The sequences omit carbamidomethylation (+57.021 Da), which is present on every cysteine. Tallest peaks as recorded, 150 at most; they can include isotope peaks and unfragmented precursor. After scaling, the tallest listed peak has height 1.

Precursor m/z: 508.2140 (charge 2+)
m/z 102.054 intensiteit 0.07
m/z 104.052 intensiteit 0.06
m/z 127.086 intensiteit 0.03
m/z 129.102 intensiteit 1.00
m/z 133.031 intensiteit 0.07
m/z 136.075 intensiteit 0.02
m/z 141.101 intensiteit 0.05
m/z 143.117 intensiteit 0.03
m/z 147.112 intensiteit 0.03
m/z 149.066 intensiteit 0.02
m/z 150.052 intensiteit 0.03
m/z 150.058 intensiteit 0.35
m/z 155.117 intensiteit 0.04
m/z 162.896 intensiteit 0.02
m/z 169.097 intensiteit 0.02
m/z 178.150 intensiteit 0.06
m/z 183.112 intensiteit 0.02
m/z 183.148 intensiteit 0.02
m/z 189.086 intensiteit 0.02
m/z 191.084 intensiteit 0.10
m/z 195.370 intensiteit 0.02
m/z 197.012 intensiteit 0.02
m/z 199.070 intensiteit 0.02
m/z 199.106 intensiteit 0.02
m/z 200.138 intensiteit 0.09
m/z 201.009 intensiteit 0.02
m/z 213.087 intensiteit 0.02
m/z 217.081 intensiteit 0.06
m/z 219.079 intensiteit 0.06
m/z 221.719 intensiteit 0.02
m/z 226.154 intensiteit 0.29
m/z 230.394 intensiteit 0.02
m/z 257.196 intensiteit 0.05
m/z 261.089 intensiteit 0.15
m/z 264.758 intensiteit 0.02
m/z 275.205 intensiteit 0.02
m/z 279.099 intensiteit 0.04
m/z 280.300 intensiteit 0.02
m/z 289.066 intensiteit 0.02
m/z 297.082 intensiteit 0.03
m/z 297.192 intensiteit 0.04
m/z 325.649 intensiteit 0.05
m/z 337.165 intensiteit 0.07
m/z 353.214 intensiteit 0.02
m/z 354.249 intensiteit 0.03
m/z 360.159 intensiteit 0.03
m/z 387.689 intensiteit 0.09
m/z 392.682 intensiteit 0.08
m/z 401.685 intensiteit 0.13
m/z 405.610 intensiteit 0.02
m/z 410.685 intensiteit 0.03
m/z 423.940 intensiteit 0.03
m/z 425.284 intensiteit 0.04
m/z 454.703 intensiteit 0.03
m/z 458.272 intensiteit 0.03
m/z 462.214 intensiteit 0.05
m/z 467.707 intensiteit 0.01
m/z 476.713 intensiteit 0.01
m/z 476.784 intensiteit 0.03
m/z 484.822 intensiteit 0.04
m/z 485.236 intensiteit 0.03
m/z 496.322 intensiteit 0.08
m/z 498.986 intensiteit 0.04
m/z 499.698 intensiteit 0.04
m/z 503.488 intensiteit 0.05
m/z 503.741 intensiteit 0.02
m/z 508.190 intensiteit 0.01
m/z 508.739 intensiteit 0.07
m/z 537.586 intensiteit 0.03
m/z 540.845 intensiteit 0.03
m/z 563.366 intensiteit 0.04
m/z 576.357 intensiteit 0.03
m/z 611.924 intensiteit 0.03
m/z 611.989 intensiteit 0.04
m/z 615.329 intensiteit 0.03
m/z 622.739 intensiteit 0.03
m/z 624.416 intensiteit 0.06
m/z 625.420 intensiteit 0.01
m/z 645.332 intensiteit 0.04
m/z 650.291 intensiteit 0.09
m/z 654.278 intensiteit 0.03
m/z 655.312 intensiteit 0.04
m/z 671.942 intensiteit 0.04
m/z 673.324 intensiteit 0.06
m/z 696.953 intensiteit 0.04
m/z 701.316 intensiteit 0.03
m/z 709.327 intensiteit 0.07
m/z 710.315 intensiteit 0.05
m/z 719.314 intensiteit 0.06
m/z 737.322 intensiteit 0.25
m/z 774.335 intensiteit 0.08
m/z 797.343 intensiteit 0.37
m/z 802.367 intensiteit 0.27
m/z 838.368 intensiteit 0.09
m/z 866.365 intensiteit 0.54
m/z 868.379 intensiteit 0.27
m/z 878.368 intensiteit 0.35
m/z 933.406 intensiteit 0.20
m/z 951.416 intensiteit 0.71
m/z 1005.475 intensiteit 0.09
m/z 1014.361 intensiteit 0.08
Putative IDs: {"M[Oxidation]ASRTSSEM": "99%"}
Chemical formula: C37H66N12O17S2; Precursor error: +2.4 ppm; Matched intensity: 37%; Bonds covered: 7 of 8; Source protein: Thioredoxin-interacting protein (TXNIP, Q9H3M7); Position in protein: 309-317; Precursor neutral mass: 1014.413 Da
Peaks accounted for:
102.054  E immonium
104.052  M immonium
150.058  y1
191.084  a2
219.079  b2
261.089  y2-H2O
279.099  y2
325.649  b6 2+
360.159  b7-H2O 2+
462.214  b4
499.698  p-NH3 2+
650.291  b6
673.324  b7-CH4SO
709.327  a7
710.315  y6
719.314  b7-H2O
737.322  b7
797.343  y7
802.367  b8-CH4SO
838.368  a8
866.365  b8
868.379  y8

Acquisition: Sample details: organism: Homo sapiens infected with Mycobacterium bovis BCG; strain: THP-1; material: macrophage-like cells (PMA-differentiated); treatment: infection with BCG-GFP; extract: HLA class I-bound peptides (W6/32 immunoprecipitation); fraction: pooled even HPLC fractions. Digestion: none; peptides measured without protease treatment. Mass spectrometer used: Orbitrap Fusion Lumos.